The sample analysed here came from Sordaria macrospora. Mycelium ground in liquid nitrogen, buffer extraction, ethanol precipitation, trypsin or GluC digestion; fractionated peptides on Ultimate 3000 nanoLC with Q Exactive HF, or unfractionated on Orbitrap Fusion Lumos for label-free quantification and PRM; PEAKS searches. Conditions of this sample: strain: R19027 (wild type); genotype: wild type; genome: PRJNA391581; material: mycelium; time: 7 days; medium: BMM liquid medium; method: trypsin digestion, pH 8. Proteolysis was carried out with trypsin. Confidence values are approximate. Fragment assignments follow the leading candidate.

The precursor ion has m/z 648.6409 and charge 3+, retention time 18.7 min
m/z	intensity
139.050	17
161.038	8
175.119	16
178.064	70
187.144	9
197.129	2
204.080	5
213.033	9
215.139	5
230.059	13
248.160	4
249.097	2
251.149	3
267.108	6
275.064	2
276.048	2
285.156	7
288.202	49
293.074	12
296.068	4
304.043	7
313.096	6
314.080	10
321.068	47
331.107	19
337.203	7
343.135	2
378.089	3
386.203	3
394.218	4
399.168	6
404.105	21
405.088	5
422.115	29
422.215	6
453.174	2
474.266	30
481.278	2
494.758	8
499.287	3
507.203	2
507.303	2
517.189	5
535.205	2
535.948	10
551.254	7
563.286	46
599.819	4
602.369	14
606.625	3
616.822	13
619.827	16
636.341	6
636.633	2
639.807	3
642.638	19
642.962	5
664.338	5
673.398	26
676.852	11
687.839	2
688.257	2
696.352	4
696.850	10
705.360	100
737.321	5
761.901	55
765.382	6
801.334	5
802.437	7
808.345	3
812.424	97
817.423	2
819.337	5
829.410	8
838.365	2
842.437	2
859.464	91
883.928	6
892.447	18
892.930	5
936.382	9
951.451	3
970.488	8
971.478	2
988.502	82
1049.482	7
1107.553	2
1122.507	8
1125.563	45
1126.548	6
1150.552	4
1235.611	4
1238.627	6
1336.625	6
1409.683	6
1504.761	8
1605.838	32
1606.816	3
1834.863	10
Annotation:
| m/z | ion |
|---|---|
| 175.119 | y1 |
| 187.144 | TL-CO internal |
| 197.129 | TL-H2O internal |
| 215.139 | TL internal |
| 249.097 | HE-H2O internal |
| 251.149 | LH internal |
| 267.108 | HE internal |
| 285.156 | LGN internal |
| 288.202 | y2 |
| 293.074 | a2 |
| 321.068 | b2 |
| 337.203 | y6++ |
| 386.203 | TLGN internal |
| 404.105 | b3-H2O |
| 422.115 | b3 |
| 422.215 | GNLH internal |
| 453.174 | HEGE internal |
| 474.266 | y4 |
| 494.758 | y9++ |
| 507.203 | a4 |
| 517.189 | b4-H2O |
| 535.205 | b4 |
| 563.286 | y10++ |
| 619.827 | y11++ |
| 642.638 | p-H2O+++ |
| 642.962 | p-NH3+++ |
| 673.398 | y6 |
| 676.852 | y12++ |
| 688.257 | b6-H2O |
| 696.352 | y13-H2O++ |
| 696.850 | y13-NH3++ |
| 705.360 | y13++ |
| 761.901 | y14++ |
| 801.334 | b7-H2O |
| 802.437 | y7 |
| 812.424 | y15++ |
| 842.437 | y8-NH3 |
| 859.464 | y8 |
| 883.928 | y16-NH3++ |
| 892.447 | y16++ |
| 970.488 | y9-H2O |
| 971.478 | y9-NH3 |
| 988.502 | y9 |
| 1107.553 | y10-H2O |
| 1125.563 | y10 |
| 1605.838 | y15-H2O |
| 1606.816 | y15-NH3 |
Peptide matches:
#1 C(+57.02)C(+57.02)TLGNLHEGEAKGEIR: 99%
PTMs: carbamidomethylation on C1 and carbamidomethylation on C2
Formula: C78H130N26O28S2
Calculated mass: 1942.8989 Da
Error: +1.0 ppm
Intensity explained: 71%
Bond coverage: 14 of 16
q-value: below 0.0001
Species: Sordaria macrospora
Residues whose order the peaks leave open: A12-K13, G14-E15